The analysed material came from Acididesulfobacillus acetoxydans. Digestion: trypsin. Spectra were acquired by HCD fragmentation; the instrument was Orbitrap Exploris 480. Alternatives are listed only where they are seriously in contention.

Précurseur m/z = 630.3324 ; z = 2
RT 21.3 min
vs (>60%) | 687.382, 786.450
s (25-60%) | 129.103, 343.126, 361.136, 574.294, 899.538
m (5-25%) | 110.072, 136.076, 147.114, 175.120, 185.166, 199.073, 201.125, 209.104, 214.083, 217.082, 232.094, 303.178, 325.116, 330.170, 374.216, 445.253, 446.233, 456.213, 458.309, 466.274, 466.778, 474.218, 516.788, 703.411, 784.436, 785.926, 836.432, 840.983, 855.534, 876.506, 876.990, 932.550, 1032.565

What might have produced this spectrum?
SGSEIVLEAAGAR, strong, 90%

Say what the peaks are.
175.12 (y1), 199.07 (int. SE-H2O), 214.08 (b3-H2O), 217.08 (int. SE), 232.09 (b3), 303.18 (y3), 330.17 (int. SEI), 343.13 (b4-H2O), 361.14 (b4), 374.22 (y4), 445.25 (y5), 456.21 (b5-H2O), 474.22 (b5), 574.29 (y6), 687.38 (y7), 786.45 (y8), 899.54 (y9)

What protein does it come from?
Glycerate 3-kinase (DEACI_0356, A0A8S0X0B1), residues 267 to 279.

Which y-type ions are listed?
y1, y3, y4, y5, y6, y7, y8 and y9.

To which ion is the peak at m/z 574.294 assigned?
You are looking at y6 at m/z 574.294, which corresponds to the last 6 residues (EAAGAR), charge 1+.

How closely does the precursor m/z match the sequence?
Against the calculated m/z of 630.3331, the error is -1.2 ppm.